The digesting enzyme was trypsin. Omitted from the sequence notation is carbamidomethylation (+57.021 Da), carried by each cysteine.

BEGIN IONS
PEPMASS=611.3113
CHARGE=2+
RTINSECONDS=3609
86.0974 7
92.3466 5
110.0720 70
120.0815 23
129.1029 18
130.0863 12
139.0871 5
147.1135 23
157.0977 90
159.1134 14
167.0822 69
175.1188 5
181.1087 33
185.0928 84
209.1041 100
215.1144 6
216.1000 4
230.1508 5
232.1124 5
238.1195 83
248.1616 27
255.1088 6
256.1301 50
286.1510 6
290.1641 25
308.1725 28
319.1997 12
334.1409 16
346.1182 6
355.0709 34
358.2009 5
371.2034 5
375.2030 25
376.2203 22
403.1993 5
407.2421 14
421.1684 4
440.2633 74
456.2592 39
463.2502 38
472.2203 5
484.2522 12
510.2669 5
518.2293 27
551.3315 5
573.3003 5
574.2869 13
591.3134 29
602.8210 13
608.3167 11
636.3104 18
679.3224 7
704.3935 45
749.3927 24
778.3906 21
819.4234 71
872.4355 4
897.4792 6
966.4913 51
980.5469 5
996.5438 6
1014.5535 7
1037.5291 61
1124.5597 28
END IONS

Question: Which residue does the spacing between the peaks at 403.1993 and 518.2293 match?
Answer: The spacing of 115.0300 matches aspartate (D), whose residue mass is 115.0269.

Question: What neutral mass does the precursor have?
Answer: 1220.608 Da. Working: subtract the proton mass 1.00728 from the m/z, then multiply by 2.

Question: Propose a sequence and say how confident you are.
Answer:
#1 PSAFDLQSGATK (secure)

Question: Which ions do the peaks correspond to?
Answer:
Imm-L/I 86.0974
Imm-F 120.0815
y1-H2O 129.1029
y1-NH3 130.0863
y1 147.1135
a2 157.0977
b2-H2O 167.0822
b2 185.0928
int. QS 216.1000
y2-H2O 230.1508
b3-H2O 238.1195
y2 248.1616
b3 256.1301
y3 319.1997
int. AFD 334.1409
a4 375.2030
y4 376.2203
b4 403.1993
y5 463.2502
y10-H2O 2+ 510.2669
b5 518.2293
y6-H2O 573.3003
y6-NH3 574.2869
y6 591.3134
y7 704.3935
y8 819.4234
y9 966.4913
y10 1037.5291
y11 1124.5597

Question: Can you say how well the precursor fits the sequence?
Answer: Taking 611.3091 as the calculated m/z, the error equals +3.5 ppm.